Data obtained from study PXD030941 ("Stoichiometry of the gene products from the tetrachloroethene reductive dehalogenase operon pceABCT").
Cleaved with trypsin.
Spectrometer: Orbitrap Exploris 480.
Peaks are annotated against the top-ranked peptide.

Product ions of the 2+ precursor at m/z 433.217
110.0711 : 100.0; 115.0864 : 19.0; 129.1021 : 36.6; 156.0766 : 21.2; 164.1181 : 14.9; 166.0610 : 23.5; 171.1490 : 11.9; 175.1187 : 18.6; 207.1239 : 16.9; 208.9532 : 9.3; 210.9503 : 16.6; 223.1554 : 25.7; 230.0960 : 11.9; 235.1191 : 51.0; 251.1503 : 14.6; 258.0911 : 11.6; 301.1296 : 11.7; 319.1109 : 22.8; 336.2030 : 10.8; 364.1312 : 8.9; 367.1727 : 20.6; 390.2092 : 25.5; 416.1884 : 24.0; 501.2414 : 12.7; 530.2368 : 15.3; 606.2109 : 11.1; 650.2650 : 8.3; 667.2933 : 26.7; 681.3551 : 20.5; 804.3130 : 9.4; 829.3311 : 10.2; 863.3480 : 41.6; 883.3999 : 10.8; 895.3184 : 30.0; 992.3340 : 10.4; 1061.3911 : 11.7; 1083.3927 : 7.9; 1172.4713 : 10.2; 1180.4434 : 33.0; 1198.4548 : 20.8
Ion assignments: imm(H) (110.07), y_5 (667.29), y_1 (156.08), y_3 (367.17), y_4 (530.24), a_2 (171.15), b_3 (336.20), y_5-NH3 (650.27)
Best match: VVHYPNH
Confidence in the match: probable
Modified residues: none
Matched intensity: 26%
Bonds covered: 4 of 6
Stretches of unproven order: P5-N6